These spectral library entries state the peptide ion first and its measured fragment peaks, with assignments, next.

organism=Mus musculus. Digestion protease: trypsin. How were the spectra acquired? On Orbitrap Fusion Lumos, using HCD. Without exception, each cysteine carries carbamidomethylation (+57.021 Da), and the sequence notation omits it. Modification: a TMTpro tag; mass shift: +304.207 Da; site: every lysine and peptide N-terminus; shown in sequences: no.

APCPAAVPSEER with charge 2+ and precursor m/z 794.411
100.496 2
101.801 2
103.262 2
112.087 3 immonium R-NH3
115.086 4
122.025 3
136.508 3
141.488 3
141.712 3
144.491 3
150.784 3
152.697 3
158.964 5
175.119 15 y1
178.053 4
178.254 14
178.264 40
183.113 12
210.025 7
212.514 4
216.765 4
227.477 4
230.170 14
232.178 5
240.135 4 internal-PAA
258.091 16 internal-PC
283.141 6
304.162 11 y2
305.215 21 cleaved tag
339.204 5 internal-PAAV
348.257 33 a1
376.252 75 b1
401.216 5
404.284 10
426.180 9 internal-PCPA
451.320 15
497.217 7 internal-PCPAA
503.351 7
550.387 7
596.288 7 internal-PCPAAV
600.264 17 y5-NH3
605.343 6 a3
617.289 20 y5
633.335 8 b3
727.379 5
754.411 6
762.923 11
787.398 5 y7
814.402 5
872.463 14 b6
955.486 29 y9
971.531 10 b7
1115.532 4
1195.542 4 y11-NH3
1212.568 100 y11
1283.605 8
1342.728 6
1358.660 6
1413.676 10
1427.672 33
1429.690 14
1430.687 42
Probability correct: 0.99

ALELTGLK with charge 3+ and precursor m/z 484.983
102.055 5 immonium E
110.071 3
136.076 7
141.066 1 internal-TG-H2O
143.118 8 internal-GL-CO
149.132 1
149.141 2
149.151 3
149.161 1
152.107 1
158.964 1
159.077 3 internal-TG
171.113 1 internal-GL
178.259 3
197.129 6 internal-LT-H2O
213.087 2
215.139 3 internal-LT
225.123 2
230.171 7
254.150 2 internal-LTG-H2O
272.161 1 internal-LTG
282.706 4 y2²⁺
305.215 6 cleaved tag
308.161 2
309.693 1
321.207 1
323.225 1
326.171 2
348.257 4 a1
376.150 2
376.252 23 b1
388.289 3
393.756 1
407.753 6
416.760 4
422.267 7
429.596 1
434.293 1 y1-NH3
436.265 2
450.318 4
451.321 84 y1
461.342 3 a2
481.308 2
488.334 2
489.336 33 b2
537.850 1
553.332 1
564.405 16 y2
590.384 8 a3
617.376 4
618.379 100 b3
620.425 1
621.427 33 y3
643.890 3
703.469 4 a4
713.452 1 b4-H2O
722.475 12 y4
731.464 23 b4
788.487 1
814.501 2 b5-H2O
832.512 4 b5
845.510 1
871.522 5 b6-H2O
889.533 11 b6
Probability correct: 0.99

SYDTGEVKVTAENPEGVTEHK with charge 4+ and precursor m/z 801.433
110.071 23 immonium H
149.147 18
149.154 11
149.160 7
178.265 10
187.071 7 internal-GE
199.108 9 internal-PE-CO
227.103 17 internal-PE
230.170 24
232.177 18
284.124 26 internal-PEG
294.693 62 y2²⁺
305.215 45 cleaved tag
323.225 10
350.210 12 y3-H2O²⁺
355.198 12
359.215 7 y3²⁺
383.193 7 internal-PEGV
388.288 46
392.246 17 b1
405.315 7
409.738 20 y4²⁺
451.320 100 y1
461.304 8
487.783 20 y6²⁺
496.943 14
528.762 7
532.377 11 internal-VK
547.212 7
588.379 95 y2
600.831 24 y8²⁺
670.338 41 b3
699.408 12 y3-H2O
717.423 24 y3
731.419 7
744.914 57 b8²⁺
745.415 61 b8²⁺ 13C
769.911 17
771.386 16 b4
794.449 30 b9²⁺
794.950 40 b9²⁺ 13C
818.470 56 y4
828.404 18 b5
836.470 9
844.971 21 b10²⁺
845.472 28 b10²⁺ 13C
871.987 7
880.493 13 b11²⁺
880.993 21 b11²⁺ 13C
945.014 19 b12²⁺
945.513 35 b12²⁺ 13C
957.450 43 b6
974.559 24 y6
988.538 10
993.522 9 b13-NH3²⁺
1002.034 38 b13²⁺
1002.534 59 b13²⁺ 13C
1015.533 19
1056.520 24 b7
1073.542 7
1115.586 11
1144.092 12
1200.655 22 y8
1329.689 7
Probability correct: 0.99

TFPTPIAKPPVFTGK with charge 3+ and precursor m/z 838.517
110.071 12
120.081 15 immonium F
136.076 6
159.092 5
173.150 4
175.119 8
178.261 32
230.170 37
232.177 6
248.194 5
282.181 5 internal-PIA
288.204 9
299.074 5
305.215 46 cleaved tag
323.225 29
362.235 7
378.268 6 a1
388.288 38
406.262 44 b1
418.299 8
441.249 5 internal-PPVF
451.320 25 y1
461.305 8
504.349 9 internal-AK
508.342 24 y2
509.304 5
525.320 20 y7²⁺
532.342 4
535.321 10 b2-H2O
542.299 4 internal-PPVFT
553.331 47 b2
609.390 22 y3
629.395 4
645.428 5
697.382 4
714.483 14 internal-PIAK
718.962 6
723.439 7 a4
732.957 29 b8²⁺
741.470 6 y8²⁺
751.432 33 b4
756.459 31 y4
761.476 6
820.474 6
855.528 4 y5
889.499 7
892.513 6
894.514 11
895.515 12
912.586 15 internal-PTPIAK
933.574 6 a6
934.576 7 y6-H2O
952.582 28 y6
961.564 14 b6
981.109 4 y13²⁺
991.582 4
1032.608 15 b7
1049.633 100 y7
1059.655 6
1178.204 6
1180.216 8
1304.782 5
1310.788 11
1464.913 5 b8
Probability correct: 0.99

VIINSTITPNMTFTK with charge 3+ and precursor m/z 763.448
101.071 17
102.055 17
104.107 11
110.071 35
120.081 25 immonium F
136.076 16
149.133 12
149.142 20
149.152 25
149.162 13
175.119 21
178.259 26
184.073 25
212.103 63 internal-PN
213.087 9
215.139 15 internal-TI
230.171 47
232.177 11
240.098 29
241.082 10
257.125 9
258.109 9
305.215 36 cleaved tag
323.226 77
343.144 15 internal-PNM
368.120 9
368.157 15
376.288 13 a1
388.288 20
392.247 31
404.283 53 b1
407.262 18
418.300 16
419.258 10
426.181 15
444.191 9 internal-TPNM
448.779 13
451.321 100 y1
517.368 81 b2
523.287 27 y6²⁺
552.369 83 y2
573.857 13
606.325 12
624.335 26
630.452 74 b3
686.797 12
699.437 61 y3
744.495 34 b4
748.423 10
753.377 15
800.485 43 y4
813.514 10 b5-H2O
831.526 20 b5
881.436 9
881.510 9
914.567 40 b6-H2O
931.527 12 y5
932.580 40 b6
1027.646 10 b7-H2O
1045.662 12 b7
1065.094 10
1066.601 15
1142.623 25 y7
1146.706 23 b8
Probability correct: 0.99